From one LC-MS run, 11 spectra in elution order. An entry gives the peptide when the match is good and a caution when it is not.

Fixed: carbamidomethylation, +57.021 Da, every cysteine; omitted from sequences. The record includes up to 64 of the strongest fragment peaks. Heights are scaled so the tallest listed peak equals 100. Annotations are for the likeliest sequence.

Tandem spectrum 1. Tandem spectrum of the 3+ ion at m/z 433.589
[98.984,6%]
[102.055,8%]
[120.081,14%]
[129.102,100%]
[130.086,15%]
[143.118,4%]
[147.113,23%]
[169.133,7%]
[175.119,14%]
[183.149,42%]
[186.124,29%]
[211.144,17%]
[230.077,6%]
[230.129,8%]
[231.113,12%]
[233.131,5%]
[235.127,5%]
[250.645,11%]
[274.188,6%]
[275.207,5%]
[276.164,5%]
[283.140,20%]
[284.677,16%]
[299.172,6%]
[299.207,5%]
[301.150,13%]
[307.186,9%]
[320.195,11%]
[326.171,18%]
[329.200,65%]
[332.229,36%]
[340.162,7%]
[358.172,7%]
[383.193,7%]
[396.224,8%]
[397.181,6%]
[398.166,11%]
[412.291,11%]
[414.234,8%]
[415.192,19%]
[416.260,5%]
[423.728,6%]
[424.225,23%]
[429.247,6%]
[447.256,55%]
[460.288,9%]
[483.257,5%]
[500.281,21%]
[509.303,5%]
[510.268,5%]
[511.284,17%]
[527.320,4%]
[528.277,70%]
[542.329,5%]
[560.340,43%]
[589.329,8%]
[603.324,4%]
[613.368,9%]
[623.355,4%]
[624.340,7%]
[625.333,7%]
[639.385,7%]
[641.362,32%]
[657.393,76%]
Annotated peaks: 147.113 y1 +K | 275.207 y2 +K | 332.229 y3 +G | 447.256 y4 +D | 560.340 y5 +L | 657.393 y6 +P | 329.200 y6²⁺ | 230.077 b2 +ND | 358.172 b3 +K | 415.192 b4 +G | 528.277 b5 +L | 641.362 b6 +L | 129.102 y1-H2O | 130.086 y1-NH3 | 429.247 y4-H2O | 542.329 y5-H2O | 639.385 y6-H2O | 320.195 y6-H2O²⁺ | 340.162 b3-H2O | 397.181 b4-H2O | 398.166 b4-NH3 | 510.268 b5-H2O | 623.355 b6-H2O | 624.340 b6-NH3 | 500.281 a5 | 613.368 a6 | 183.149 int. LP-CO | 186.124 int. KG | 211.144 int. LP | 299.207 int. KGL | 301.150 int. DKG | 326.171 int. PLD | 383.193 int. PLDG | 412.291 int. KGLL | 414.234 int. DKGL | 511.284 int. PLDGK
Candidate: NDKGLLPLDGKK picked at isotope +1, probability 99%
Modified residues: none
Formula: C57H100N16O18
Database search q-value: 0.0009
Protein: beta-glucosidase (CCNA_03149, A0A0H3CBJ4)
Organism: Caulobacter vibrioides

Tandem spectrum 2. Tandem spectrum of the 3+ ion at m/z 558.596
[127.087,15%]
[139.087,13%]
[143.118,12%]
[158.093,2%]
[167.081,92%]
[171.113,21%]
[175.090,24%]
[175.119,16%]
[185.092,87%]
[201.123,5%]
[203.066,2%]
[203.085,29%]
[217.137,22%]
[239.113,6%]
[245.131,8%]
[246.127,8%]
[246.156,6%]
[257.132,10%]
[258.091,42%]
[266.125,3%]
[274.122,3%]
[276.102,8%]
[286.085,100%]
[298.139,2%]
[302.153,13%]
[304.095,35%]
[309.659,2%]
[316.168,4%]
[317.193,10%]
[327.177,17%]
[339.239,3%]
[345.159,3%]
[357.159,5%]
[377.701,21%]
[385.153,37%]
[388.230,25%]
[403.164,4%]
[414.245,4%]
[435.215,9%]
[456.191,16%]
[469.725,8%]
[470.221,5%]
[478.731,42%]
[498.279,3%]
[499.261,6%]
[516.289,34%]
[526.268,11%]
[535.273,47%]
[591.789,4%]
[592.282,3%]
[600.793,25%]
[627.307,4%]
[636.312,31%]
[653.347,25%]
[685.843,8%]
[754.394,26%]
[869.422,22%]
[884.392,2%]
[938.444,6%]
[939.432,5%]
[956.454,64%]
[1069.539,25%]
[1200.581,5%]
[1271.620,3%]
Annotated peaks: 175.119 y1 +R | 246.156 y2 +A | 317.193 y3 +A | 388.230 y4 +A | 516.289 y5 +Q | 653.347 y6 +H | 327.177 y6²⁺ | 754.394 y7 +T | 377.701 y7²⁺ | 869.422 y8 +D | 435.215 y8²⁺ | 956.454 y9 +S | 478.731 y9²⁺ | 1069.539 y10 +L | 535.273 y10²⁺ | 1200.581 y11 +M | 600.793 y11²⁺ | 1271.620 y12 +A | 636.312 y12²⁺ | 685.843 y13²⁺ +V | 304.095 b2 +(carb)-EM | 403.164 b3 +V | 158.093 y1-NH3 | 499.261 y5-NH3 | 938.444 y9-H2O | 939.432 y9-NH3 | 469.725 y9-H2O²⁺ | 470.221 y9-NH3²⁺ | 526.268 y10-H2O²⁺ | 591.789 y11-H2O²⁺ | 592.282 y11-NH3²⁺ | 627.307 y12-H2O²⁺ | 286.085 b2-H2O | 385.153 b3-H2O | 456.191 b4-H2O | 276.102 a2 | 143.118 int. VA-CO | 171.113 int. VA | 175.090 int. AM-CO | 201.123 int. LS | 203.066 int. SD | 203.085 int. AM | 217.137 int. ML-CO | 239.113 int. TH | 245.131 int. ML | 266.125 int. HQ | 302.153 int. MVA | 316.168 int. AML
Candidate: (carb)-EMVAMLSDTHQAAAR, probability 45%

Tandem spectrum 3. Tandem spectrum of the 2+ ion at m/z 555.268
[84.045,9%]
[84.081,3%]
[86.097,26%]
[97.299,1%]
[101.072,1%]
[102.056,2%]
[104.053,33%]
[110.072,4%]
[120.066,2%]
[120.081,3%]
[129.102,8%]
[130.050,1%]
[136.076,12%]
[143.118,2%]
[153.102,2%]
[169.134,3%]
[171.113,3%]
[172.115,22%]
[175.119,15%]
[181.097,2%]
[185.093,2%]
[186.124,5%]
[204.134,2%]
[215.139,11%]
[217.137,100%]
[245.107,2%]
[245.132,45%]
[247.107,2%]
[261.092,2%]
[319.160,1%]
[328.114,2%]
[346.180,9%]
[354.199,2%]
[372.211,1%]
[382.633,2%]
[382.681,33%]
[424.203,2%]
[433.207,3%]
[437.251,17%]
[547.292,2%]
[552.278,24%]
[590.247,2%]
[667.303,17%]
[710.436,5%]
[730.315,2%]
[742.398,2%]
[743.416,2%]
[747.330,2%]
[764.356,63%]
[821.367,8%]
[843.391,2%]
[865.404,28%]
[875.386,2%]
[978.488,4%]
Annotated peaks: 175.119 y1 +R | 437.251 y3 +YV | 552.278 y4 +D | 667.303 y5 +D | 764.356 y6 +P | 382.681 y6²⁺ | 865.404 y7 +T | 433.207 y7²⁺ | 978.488 y8 +L | 245.132 b2 +ML | 346.180 b3 +T | 747.330 y6-NH3 | 424.203 y7-H2O²⁺ | 217.137 a2 | 215.139 int. LT | 328.114 int. PDD | 590.247 int. PDDYV | 86.097 Imm-L/I | 104.053 Imm-M | 136.076 Imm-Y
Candidate: MLTPDDYVR, probability 99%
Modified residues: none
Formula: C48H76N12O16S
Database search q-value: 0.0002
Protein: Soluble lytic murein transglycosylase SdpA (sdpA, A0A0H3C7P1)
Organism: Caulobacter vibrioides
Cleavage: one end was not made by the enzyme

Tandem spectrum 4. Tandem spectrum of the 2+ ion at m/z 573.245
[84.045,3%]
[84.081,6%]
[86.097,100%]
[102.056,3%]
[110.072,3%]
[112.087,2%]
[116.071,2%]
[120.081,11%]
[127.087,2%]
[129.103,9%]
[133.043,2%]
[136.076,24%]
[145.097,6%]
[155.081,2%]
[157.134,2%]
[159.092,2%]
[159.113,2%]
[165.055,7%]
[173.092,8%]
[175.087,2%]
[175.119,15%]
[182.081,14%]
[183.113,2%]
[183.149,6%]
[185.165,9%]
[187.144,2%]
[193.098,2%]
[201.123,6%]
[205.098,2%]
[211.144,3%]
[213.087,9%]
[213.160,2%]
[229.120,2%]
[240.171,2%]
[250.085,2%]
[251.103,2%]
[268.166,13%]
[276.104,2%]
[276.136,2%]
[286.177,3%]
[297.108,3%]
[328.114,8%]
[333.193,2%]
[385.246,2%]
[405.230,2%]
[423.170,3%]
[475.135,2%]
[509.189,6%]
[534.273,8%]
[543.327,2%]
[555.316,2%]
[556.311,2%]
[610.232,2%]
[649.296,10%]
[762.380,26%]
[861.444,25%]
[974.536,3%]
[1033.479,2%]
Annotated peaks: 182.081 y1 +Y | 297.108 y2 +D | 509.189 y4 +PD | 610.232 y5 +T | 205.098 b2 +FG | 276.136 b3 +A | 423.170 b4 +M(ox) | 213.087 int. PD | 328.114 int. PDD | 86.097 Imm-L/I | 120.081 Imm-F | 136.076 Imm-Y
Candidate: FGAM(ox)LTPDDY, probability 90%
Modified residues: oxidation on M4
Formula: C51H72N10O18S
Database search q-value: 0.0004
Protein: Soluble lytic murein transglycosylase SdpA (sdpA, A0A0H3C7P1)
Organism: Caulobacter vibrioides
Cleavage: one end was not made by the enzyme

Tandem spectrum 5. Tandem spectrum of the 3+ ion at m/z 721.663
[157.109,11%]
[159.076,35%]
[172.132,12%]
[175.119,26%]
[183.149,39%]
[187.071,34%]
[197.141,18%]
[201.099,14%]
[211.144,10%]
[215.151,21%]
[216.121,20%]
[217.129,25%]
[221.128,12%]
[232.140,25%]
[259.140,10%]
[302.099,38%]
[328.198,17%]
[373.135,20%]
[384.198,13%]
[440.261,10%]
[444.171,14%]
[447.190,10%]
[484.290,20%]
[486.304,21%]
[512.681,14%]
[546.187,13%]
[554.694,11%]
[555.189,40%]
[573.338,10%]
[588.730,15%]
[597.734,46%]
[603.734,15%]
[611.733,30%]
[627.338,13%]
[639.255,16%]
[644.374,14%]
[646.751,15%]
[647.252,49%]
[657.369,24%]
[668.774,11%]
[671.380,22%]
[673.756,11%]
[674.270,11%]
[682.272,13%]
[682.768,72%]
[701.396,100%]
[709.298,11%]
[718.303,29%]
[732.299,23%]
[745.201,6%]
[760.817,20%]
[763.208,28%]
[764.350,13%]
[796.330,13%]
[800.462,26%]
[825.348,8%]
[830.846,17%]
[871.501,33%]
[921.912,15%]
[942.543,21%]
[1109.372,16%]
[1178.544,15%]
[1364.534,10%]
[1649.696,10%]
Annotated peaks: none
Candidate: not identified

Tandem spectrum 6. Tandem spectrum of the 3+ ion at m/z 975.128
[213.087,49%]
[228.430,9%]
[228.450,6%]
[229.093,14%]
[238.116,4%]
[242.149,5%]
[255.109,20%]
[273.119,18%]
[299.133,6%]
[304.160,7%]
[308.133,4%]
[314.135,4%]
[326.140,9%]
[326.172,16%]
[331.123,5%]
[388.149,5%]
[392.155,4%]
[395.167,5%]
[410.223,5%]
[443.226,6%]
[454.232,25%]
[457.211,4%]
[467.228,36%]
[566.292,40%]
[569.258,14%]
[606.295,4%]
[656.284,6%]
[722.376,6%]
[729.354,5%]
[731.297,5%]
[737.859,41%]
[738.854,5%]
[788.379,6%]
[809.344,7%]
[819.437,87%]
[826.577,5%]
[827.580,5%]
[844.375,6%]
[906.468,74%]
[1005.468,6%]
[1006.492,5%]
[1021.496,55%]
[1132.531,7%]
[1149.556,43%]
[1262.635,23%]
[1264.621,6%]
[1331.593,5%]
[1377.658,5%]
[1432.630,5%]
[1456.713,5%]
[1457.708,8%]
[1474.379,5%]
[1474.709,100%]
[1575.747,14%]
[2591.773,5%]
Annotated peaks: none
Candidate: unknown

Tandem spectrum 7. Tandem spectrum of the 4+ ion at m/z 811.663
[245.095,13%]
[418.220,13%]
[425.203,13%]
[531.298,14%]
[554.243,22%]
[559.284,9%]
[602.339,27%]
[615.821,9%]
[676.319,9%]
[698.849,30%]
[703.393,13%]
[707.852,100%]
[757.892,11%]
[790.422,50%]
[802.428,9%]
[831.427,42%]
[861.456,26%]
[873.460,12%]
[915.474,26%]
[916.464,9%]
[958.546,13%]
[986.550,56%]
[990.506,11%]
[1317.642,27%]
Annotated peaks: none
Candidate: unassigned

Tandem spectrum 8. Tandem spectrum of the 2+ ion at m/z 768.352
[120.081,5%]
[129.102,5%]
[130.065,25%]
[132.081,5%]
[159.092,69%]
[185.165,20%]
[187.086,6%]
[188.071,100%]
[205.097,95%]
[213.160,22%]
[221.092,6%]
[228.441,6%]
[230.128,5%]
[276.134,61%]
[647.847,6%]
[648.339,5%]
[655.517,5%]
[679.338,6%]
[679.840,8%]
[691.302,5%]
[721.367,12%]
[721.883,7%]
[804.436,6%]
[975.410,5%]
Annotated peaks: 205.097 y1 +W | 276.134 y2 +A | 213.160 b2 +IV | 975.410 b10 | 187.086 y1-H2O | 185.165 a2 | 159.092 Imm-W
Candidate: IVSDGNGM(ox)NAWVAW, probability 80%

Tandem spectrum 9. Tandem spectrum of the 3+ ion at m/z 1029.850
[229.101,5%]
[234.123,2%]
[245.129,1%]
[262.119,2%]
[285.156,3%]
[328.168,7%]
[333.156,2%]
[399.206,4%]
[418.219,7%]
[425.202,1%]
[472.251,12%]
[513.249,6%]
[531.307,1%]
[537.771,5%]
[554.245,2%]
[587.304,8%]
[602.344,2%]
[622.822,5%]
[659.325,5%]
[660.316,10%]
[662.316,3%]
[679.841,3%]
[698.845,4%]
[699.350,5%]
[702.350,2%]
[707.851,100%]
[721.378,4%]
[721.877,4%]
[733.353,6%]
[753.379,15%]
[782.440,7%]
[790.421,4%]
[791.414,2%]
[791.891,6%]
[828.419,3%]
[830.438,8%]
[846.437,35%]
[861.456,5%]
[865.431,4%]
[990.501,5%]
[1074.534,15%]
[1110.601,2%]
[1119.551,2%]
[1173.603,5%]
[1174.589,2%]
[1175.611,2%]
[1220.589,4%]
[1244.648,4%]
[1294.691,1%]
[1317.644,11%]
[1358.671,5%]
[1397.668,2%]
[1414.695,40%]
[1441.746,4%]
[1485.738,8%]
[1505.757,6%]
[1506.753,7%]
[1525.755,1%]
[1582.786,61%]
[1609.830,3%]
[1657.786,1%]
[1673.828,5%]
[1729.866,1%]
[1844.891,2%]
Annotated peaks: none
Candidate: none found

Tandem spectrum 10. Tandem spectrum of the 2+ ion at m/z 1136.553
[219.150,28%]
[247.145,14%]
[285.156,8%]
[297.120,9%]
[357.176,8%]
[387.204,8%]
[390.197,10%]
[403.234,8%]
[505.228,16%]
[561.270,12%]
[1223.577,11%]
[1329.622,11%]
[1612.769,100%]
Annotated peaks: 390.197 y4 | 505.228 y5 +N(deam) | 1329.622 y12 | 1612.769 y15 +PSV | 247.145 b2 +FV | 561.270 b5 +EQG | 219.150 a2 | 285.156 int. QGV | 357.176 int. VEQ
Candidate: FVEQGVPSVFLMTGFQN(deam)GGEK, probability 90%
Modified residues: deamidation on N17
Formula: C103H154N24O32S
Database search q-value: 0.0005
Protein: Aminopeptidase (CCNA_02933, A0A0H3CBT6)
Organism: Caulobacter vibrioides

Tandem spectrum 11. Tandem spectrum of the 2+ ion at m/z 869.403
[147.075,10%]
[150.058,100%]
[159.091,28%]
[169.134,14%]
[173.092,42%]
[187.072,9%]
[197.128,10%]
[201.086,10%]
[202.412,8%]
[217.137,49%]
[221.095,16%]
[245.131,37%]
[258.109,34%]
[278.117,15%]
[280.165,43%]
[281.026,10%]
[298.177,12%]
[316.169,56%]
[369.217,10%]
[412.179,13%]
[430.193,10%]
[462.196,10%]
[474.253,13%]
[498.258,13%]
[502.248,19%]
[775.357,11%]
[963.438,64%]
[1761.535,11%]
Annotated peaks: 150.058 y1 +M | 221.095 y2 +A | 278.117 y3 +G | 775.357 y8 | 245.131 b2 +MI | 316.169 b3 +A | 502.248 b4 +W | 963.438 b9 | 217.137 a2 | 474.253 a4 | 169.134 int. PV-CO | 173.092 int. TA | 187.072 int. EG | 197.128 int. PV | 201.086 int. AE | 258.109 int. GAE | 280.165 int. PVT-H2O | 298.177 int. PVT | 498.258 int. PVTAE | 159.091 Imm-W
Candidate: MIAWFGGAEPVTAEGAM, probability 90%
Modified residues: none
Formula: C78H116N18O23S2
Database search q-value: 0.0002
Protein: Soluble lytic murein transglycosylase SdpA (sdpA, A0A0H3C7P1)
Organism: Caulobacter vibrioides
Cleavage: one end was not made by the enzyme

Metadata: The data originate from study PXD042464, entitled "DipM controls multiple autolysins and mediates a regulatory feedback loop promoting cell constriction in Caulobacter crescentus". The sample was sourced from Caulobacter vibrioides. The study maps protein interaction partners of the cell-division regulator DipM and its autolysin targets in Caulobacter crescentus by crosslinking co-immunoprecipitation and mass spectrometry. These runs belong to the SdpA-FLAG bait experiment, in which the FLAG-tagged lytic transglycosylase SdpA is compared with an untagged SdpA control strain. The peptides result from digestion with trypsin. Instrument: Q Exactive Plus, HCD.